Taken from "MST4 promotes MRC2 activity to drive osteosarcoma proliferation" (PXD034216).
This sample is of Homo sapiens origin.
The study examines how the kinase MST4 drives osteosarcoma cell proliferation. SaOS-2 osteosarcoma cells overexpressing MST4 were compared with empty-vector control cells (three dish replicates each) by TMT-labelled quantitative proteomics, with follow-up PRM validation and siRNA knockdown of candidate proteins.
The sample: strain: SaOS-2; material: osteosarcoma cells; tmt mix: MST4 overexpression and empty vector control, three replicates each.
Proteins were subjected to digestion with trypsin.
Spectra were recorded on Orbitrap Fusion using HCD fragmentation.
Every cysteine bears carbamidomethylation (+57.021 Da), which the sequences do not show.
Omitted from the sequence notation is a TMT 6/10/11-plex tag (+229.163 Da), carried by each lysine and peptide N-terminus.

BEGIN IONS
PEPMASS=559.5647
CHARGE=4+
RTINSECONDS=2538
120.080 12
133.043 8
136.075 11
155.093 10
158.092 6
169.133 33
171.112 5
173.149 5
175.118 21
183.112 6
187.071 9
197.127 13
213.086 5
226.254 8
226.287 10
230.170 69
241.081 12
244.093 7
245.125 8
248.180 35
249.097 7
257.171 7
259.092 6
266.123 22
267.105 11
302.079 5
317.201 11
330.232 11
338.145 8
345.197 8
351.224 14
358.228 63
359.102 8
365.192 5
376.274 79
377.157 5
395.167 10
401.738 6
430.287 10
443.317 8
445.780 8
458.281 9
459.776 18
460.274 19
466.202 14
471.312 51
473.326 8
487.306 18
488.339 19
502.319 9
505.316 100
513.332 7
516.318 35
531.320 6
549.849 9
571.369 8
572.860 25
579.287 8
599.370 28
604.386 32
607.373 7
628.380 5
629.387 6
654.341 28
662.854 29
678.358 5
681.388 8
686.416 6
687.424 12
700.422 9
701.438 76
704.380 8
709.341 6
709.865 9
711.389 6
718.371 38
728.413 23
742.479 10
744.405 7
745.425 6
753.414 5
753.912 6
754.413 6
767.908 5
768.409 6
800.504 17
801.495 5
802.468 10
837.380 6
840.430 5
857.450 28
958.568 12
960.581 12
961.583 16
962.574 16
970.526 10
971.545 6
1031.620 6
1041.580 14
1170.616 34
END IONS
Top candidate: QLQEELAEHQVPVEK (confidence 99%)
Formula: C93[13C]8H165N23[15N]2O31 | Theoretical neutral mass: 2234.2312 Da | Matched intensity: 59% | Bonds covered: 13 of 14 | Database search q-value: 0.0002 | Organism: Homo sapiens | Observed mass: 2234.230 Da | Order not fixed by the main ion series: L6-A7
Annotated peaks:
| m/z | ion |
|---|---|
| 169.133 | int VP-CO |
| 197.127 | int VP |
| 230.170 | tag ion |
| 241.081 | int EE-H2O |
| 259.092 | int EE |
| 266.123 | int HQ |
| 330.232 | a1 |
| 338.145 | int AEH |
| 351.224 | y4++ |
| 358.228 | b1 |
| 365.192 | int HQV |
| 376.274 | y1 |
| 377.157 | int EHQ-H2O |
| 395.167 | int EHQ |
| 443.317 | a2 |
| 466.202 | int AEHQ |
| 471.312 | b2 |
| 487.306 | y2-H2O |
| 505.316 | y2 |
| 571.369 | a3 |
| 599.370 | b3 |
| 604.386 | y3 |
| 654.341 | b9++ |
| 681.388 | y10-NH3++ |
| 700.422 | a4 |
| 701.438 | y4 |
| 709.865 | b10-NH3++ |
| 711.389 | b4-NH3 |
| 718.371 | b10++ |
| 728.413 | b4 |
| 754.413 | y11++ |
| 767.908 | b11++ |
| 768.409 | b11++ iso1 |
| 800.504 | y5 |
| 840.430 | b5-NH3 |
| 857.450 | b5 |
| 1041.580 | b7 |
| 1170.616 | b8 |